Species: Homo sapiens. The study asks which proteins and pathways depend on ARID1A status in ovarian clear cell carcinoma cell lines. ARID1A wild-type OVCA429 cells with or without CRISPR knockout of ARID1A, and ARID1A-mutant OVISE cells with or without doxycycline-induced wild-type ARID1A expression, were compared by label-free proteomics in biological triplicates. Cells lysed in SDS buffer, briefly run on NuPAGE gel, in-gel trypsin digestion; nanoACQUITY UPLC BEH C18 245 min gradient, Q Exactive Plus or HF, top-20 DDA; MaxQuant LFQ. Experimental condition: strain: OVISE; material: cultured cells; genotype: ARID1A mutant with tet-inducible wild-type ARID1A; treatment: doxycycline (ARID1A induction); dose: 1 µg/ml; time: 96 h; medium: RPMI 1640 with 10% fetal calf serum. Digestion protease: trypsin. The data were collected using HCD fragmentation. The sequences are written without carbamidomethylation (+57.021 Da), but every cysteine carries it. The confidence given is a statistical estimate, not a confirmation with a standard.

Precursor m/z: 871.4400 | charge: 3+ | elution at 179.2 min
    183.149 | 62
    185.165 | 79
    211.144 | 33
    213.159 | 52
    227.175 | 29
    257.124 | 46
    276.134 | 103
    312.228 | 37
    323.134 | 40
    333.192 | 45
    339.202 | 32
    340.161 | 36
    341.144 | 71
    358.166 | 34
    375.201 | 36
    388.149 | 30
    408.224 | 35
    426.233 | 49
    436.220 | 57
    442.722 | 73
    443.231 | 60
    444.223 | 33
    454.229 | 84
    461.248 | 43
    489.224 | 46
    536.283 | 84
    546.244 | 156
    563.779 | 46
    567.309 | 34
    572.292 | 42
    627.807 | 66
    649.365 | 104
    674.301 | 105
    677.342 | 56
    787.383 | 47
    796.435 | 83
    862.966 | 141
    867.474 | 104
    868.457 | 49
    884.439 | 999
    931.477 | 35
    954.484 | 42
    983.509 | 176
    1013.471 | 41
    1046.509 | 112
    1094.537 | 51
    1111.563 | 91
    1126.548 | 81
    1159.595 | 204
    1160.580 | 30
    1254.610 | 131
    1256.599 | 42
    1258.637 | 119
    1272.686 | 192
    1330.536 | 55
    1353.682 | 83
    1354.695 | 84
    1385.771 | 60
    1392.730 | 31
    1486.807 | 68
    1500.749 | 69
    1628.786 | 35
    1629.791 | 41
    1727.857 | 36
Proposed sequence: LGDHLLFASGDQVFQVPIQGPGCR picked at isotope +1
Assignment confidence: good
Elemental formula: C116H179N33O34S; Theoretical neutral mass: 2610.3013 Da; Share of listed intensity explained: 63%; Bond coverage: 14 of 23; Protein: Macrophage-stimulating protein receptor (MST1R, Q04912); Protein positions: 505-528; Residues the ladder does not order: L1-L5, S9-D11, P21-R24
Matched peaks:
183.149  internal-PI-CO
211.144  internal-PI
227.175  internal-LL
276.134  internal-FQ
339.202  internal-PIQ
340.161  internal-QGPG
375.201  internal-QVF
442.722  y8++
489.224  y4
536.283  b5
546.244  y5
563.779  b11++
627.807  b12++
649.365  b6
674.301  y6
677.342  b13++
787.383  y7
796.435  b7
867.474  b8
884.439  y8
983.509  y9
1094.537  y10-NH3
1111.563  y10
1126.548  b11
1254.610  b12
1258.637  y11
1353.682  b13
1354.695  b13 M+1
1500.749  b14
1628.786  b15
1629.791  b15 M+1
1727.857  b16